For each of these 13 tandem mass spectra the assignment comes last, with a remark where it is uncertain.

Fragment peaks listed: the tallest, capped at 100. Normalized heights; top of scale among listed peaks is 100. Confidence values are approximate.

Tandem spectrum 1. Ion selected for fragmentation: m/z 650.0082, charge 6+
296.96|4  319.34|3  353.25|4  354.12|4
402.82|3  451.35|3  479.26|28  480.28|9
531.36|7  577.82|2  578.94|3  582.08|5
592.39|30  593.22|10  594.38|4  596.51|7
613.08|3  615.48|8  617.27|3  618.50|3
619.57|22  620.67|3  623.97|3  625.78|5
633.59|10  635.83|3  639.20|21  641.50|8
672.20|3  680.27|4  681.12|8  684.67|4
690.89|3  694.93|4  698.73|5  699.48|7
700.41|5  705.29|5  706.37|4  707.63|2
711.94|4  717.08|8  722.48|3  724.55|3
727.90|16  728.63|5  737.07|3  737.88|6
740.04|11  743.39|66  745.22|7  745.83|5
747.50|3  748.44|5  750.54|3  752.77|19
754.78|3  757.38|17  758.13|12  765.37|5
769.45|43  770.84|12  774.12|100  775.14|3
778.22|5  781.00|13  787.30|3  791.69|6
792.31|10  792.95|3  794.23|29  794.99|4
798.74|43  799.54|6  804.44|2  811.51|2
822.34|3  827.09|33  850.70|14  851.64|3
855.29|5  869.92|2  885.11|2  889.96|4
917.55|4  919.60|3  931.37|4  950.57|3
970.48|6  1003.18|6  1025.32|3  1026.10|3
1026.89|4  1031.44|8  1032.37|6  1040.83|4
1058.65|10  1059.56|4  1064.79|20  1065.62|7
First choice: LASAGVAGEVKPLVGKPGETVVHEAHEQNADVILC(+57.02)GSR
How sure: 0.90
Other candidates: -
Monoisotopic mass: 3894.0058 Da; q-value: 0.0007
Ions assigned: y4 (479.26), y4 isotope (480.28), y5 (592.39), y5 isotope (593.22), y6 (705.29), y7 (804.44), y8 (919.60)

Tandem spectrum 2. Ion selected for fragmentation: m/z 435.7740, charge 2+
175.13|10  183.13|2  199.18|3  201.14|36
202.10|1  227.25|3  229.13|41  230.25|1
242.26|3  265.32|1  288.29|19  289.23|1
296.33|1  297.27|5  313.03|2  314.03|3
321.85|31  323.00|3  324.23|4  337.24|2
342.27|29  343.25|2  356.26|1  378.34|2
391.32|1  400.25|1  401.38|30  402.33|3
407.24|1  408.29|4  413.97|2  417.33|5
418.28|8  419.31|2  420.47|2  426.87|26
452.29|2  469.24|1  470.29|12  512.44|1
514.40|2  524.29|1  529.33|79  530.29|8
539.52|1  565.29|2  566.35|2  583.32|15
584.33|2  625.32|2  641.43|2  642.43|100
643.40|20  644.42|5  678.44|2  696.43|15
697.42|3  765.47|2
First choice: DLLQILR
How sure: 0.90
Other candidates: -
Monoisotopic mass: 869.5335 Da
Ions assigned: y1 (175.13), a2 (201.14), b2 (229.13), y2 (288.29), y5 2+ (321.85), b3-H2O (324.23), b3 (342.27), y3 (401.38), y3 isotope (402.33), parent-H2O 2+ (426.87), b4 (470.29), y4 (529.33), y4 isotope (530.29), b5 (583.32), b5 isotope (584.33), y5 (642.43), y5 isotope (643.40), b6 (696.43), b6 isotope (697.42)

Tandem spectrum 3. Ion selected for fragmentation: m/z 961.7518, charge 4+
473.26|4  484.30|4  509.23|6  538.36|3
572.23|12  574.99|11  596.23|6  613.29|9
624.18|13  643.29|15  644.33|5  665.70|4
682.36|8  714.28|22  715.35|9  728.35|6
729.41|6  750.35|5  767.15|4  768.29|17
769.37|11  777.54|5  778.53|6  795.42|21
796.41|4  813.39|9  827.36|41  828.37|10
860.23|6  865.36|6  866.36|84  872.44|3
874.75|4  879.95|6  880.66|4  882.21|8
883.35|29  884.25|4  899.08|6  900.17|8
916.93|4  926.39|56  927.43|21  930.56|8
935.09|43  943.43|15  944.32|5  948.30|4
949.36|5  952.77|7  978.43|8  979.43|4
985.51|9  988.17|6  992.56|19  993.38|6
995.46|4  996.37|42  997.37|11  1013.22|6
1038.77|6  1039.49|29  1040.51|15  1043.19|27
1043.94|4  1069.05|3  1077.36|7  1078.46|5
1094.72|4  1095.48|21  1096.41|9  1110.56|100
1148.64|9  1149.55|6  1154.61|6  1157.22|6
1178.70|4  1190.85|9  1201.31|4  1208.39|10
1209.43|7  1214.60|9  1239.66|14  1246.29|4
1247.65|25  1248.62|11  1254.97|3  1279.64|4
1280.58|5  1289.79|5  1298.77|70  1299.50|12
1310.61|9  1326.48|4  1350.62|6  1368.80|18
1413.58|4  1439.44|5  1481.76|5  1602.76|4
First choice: QNVIWDAGLIHGRSFRVGWGPGWTLAHAGLTVTDR
How sure: 0.40
Other candidates: -
Ions assigned: a5 or y17 3+ (613.29), b11 2+ or b5-NH3 (624.18), y22 3+ (795.42), b7 (827.36), b7 isotope (828.37), b8-H2O or y24 3+ (866.36), b16 2+ (926.39), b10 (1110.56), y34 3+ (1239.66), b11 (1247.65), b11 isotope (1248.62), y24 2+ (1298.77)

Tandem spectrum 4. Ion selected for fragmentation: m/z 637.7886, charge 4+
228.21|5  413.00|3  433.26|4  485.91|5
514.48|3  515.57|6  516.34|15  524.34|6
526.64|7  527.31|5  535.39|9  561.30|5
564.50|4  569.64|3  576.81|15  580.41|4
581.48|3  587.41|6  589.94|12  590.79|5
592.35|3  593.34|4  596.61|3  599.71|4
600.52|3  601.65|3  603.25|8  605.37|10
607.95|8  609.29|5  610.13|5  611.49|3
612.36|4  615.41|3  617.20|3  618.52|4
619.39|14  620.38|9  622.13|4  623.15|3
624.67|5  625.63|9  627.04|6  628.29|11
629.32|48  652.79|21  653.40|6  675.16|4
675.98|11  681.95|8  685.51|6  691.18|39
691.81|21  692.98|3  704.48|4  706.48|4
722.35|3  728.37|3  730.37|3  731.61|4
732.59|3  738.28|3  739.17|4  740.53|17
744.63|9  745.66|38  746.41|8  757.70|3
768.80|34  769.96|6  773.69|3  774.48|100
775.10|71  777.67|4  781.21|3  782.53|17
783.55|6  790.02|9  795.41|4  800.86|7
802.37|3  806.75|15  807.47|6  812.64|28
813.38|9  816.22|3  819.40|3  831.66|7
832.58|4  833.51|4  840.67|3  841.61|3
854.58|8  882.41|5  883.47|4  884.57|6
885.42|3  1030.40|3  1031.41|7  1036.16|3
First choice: not identified

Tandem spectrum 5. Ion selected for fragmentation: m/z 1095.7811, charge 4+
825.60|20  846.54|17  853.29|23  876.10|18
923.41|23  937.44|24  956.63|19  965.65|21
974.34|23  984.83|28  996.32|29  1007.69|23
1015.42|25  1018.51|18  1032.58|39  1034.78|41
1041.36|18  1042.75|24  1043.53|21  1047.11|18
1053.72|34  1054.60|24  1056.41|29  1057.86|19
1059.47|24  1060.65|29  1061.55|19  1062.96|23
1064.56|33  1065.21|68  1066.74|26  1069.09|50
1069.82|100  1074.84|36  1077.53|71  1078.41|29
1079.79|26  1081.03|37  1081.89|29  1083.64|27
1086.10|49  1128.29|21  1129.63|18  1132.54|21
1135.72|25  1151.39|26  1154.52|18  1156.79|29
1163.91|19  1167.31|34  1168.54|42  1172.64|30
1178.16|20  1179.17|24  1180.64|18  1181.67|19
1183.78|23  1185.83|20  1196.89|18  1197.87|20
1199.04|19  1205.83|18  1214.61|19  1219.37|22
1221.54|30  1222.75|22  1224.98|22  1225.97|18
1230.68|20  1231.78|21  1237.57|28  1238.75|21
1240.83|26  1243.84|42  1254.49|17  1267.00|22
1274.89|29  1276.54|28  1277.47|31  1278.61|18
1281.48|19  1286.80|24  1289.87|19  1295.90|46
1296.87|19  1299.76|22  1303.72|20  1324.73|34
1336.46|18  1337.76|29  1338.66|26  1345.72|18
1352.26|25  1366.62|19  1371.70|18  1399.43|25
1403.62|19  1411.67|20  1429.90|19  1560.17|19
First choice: not identified

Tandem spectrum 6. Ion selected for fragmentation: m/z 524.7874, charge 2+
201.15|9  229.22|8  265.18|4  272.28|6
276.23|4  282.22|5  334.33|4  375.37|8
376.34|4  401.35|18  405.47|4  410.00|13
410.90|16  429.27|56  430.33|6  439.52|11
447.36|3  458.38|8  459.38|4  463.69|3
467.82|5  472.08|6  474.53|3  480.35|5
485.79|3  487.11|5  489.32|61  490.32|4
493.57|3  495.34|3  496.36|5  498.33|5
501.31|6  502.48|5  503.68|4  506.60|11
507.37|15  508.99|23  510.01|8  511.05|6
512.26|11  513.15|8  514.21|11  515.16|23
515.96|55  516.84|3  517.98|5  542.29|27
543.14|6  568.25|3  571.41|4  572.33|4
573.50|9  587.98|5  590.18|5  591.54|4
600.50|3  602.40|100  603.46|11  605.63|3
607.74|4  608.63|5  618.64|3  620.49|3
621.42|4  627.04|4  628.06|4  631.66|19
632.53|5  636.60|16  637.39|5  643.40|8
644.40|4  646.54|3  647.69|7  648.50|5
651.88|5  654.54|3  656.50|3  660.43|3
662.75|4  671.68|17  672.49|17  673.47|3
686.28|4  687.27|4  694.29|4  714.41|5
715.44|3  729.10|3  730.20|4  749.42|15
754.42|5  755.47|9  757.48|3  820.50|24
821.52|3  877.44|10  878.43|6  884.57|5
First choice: EVAFINVEK
How sure: 0.95
Other candidates: -
Monoisotopic mass: 1047.5601 Da; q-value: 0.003
Ions assigned: a2 (201.15), b2 (229.22), a3 (272.28), y2 (276.23), b3-H2O (282.22), y7 2+ (410.90), b4-H2O (429.27), b4-H2O isotope (430.33), b4 (447.36), y4 (489.32), y4 isotope (490.32), parent-H2O 2+ (515.96), b5-H2O (542.29), b5-H2O isotope (543.14), y5 (602.40), y5 isotope (603.46), y6 (749.42), b7-H2O (755.47), y7 (820.50), y7 isotope (821.52), b8-H2O (884.57)

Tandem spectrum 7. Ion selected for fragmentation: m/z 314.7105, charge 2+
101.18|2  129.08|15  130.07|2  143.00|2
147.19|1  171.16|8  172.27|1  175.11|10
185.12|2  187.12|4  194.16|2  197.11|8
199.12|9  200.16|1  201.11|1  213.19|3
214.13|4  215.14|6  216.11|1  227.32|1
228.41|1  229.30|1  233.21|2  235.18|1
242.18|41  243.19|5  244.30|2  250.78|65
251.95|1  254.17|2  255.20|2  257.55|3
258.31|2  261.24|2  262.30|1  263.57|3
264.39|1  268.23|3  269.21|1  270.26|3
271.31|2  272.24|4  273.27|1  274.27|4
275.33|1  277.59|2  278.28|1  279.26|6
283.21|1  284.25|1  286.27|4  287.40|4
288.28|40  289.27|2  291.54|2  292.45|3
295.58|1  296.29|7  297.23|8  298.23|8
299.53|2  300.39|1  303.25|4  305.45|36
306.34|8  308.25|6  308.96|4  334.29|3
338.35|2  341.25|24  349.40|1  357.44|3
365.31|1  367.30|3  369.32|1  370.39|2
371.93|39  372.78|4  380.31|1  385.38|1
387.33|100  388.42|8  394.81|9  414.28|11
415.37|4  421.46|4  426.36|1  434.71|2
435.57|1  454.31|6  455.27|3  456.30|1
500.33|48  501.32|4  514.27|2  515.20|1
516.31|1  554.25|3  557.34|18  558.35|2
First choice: unassigned

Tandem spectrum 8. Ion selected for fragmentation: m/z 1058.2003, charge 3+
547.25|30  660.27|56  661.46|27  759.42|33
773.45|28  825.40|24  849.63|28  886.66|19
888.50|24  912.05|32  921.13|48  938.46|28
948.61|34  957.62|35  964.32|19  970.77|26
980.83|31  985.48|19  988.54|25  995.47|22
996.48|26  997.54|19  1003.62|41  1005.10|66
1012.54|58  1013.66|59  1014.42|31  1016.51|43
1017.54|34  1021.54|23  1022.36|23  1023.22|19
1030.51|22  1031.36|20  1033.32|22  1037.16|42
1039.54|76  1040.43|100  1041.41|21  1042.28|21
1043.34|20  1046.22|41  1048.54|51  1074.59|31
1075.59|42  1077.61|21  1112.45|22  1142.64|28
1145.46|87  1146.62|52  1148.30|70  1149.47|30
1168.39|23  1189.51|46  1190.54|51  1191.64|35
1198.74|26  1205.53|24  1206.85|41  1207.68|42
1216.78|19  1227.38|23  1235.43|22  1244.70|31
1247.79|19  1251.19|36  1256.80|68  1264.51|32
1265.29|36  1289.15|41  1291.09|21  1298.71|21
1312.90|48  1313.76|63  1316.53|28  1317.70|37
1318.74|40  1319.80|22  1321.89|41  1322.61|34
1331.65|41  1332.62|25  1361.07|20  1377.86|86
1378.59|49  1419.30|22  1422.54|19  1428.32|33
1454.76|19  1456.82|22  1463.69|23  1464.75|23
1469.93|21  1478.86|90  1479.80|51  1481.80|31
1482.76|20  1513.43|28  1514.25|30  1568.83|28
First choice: unknown

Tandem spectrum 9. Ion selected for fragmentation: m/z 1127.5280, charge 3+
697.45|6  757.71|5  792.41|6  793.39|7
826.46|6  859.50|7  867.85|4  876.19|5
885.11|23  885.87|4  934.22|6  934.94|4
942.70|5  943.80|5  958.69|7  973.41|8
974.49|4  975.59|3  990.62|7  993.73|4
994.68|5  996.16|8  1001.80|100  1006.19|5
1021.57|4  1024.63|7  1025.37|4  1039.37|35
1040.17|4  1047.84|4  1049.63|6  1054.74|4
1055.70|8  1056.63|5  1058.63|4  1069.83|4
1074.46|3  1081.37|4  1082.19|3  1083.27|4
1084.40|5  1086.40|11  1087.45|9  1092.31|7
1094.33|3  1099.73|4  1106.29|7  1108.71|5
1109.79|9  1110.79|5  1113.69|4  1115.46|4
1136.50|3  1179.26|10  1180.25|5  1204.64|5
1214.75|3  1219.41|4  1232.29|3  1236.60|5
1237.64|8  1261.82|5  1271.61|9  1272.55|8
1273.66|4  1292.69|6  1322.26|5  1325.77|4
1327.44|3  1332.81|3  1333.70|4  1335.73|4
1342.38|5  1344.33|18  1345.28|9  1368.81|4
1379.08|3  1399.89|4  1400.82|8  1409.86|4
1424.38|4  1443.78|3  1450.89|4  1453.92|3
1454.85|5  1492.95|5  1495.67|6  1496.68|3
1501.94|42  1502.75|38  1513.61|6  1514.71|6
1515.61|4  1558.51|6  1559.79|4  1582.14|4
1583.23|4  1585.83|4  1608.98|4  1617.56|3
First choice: not identified

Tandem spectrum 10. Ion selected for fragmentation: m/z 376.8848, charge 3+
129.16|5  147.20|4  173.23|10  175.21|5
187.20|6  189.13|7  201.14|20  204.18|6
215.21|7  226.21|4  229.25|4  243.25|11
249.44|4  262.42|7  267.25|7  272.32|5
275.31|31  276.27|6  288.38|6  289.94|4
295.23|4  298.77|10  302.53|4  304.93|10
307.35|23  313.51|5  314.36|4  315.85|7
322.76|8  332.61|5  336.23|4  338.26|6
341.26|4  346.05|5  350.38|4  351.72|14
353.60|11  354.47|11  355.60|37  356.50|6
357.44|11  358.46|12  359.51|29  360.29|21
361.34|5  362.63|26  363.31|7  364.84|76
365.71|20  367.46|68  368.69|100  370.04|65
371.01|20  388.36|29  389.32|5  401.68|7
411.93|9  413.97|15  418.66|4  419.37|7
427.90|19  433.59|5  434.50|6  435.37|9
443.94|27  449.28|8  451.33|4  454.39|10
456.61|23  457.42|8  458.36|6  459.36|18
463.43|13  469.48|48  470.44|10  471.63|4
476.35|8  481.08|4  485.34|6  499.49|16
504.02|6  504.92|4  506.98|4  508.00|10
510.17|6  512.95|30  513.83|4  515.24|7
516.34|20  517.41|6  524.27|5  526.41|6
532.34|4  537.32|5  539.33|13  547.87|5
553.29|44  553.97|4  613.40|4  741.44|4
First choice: none found

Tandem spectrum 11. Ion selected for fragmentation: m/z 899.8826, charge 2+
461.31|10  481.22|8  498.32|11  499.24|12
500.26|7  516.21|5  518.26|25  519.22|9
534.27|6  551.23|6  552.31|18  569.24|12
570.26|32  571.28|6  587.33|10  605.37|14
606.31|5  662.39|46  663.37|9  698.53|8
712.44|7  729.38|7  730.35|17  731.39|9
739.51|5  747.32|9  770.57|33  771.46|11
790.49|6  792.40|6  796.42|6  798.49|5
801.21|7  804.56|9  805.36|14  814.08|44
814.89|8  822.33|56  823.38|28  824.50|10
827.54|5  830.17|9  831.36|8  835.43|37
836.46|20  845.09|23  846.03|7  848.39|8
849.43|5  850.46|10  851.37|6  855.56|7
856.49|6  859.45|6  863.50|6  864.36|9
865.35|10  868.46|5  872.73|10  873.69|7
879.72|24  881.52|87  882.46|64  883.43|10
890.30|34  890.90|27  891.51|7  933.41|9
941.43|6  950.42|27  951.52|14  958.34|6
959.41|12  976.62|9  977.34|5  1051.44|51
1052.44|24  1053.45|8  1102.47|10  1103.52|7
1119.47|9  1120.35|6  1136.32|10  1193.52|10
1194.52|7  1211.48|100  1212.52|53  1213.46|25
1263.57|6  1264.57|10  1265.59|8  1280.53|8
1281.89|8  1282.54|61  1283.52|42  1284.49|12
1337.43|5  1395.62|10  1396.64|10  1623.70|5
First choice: not identified

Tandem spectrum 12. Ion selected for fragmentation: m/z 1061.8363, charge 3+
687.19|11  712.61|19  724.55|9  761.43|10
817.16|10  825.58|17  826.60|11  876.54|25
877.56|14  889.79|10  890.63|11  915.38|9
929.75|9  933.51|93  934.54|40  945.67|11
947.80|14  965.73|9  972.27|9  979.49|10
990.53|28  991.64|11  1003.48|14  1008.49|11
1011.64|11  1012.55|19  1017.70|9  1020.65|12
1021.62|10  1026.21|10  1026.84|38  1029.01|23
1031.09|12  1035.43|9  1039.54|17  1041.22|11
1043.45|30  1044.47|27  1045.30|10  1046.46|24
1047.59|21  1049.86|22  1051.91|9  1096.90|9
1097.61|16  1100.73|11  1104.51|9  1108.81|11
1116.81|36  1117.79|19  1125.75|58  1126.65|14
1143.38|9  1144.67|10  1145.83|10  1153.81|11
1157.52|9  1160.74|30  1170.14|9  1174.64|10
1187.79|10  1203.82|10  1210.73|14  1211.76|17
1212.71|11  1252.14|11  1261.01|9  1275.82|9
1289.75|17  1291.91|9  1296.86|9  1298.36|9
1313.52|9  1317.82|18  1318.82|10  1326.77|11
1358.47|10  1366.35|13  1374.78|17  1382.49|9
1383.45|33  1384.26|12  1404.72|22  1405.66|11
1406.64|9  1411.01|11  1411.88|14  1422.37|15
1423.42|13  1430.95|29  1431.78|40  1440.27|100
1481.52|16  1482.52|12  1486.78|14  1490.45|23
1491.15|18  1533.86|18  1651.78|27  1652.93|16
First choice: unassigned

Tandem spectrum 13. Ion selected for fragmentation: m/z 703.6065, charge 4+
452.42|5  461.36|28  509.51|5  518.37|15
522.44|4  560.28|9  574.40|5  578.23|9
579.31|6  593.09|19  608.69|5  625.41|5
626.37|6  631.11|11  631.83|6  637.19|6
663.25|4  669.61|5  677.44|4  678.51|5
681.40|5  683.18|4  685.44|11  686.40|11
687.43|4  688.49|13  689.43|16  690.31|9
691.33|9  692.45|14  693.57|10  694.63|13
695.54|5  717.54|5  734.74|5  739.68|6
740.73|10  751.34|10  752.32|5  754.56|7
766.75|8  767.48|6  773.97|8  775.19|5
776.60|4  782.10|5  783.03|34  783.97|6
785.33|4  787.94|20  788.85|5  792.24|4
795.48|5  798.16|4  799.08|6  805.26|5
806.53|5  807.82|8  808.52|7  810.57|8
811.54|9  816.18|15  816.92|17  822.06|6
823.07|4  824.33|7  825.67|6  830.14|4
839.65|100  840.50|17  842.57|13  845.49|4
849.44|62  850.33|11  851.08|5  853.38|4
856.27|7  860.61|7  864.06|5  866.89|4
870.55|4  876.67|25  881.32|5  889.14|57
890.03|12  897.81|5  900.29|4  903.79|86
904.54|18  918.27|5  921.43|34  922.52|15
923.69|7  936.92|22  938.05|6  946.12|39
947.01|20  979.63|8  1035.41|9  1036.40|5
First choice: no confident match

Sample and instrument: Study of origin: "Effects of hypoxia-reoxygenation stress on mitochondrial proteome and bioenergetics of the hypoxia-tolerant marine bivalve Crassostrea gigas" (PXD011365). Source organism: Magallana gigas. Enzyme used for proteolysis: trypsin. MS2 resolution: low (0.5 m/z tolerance).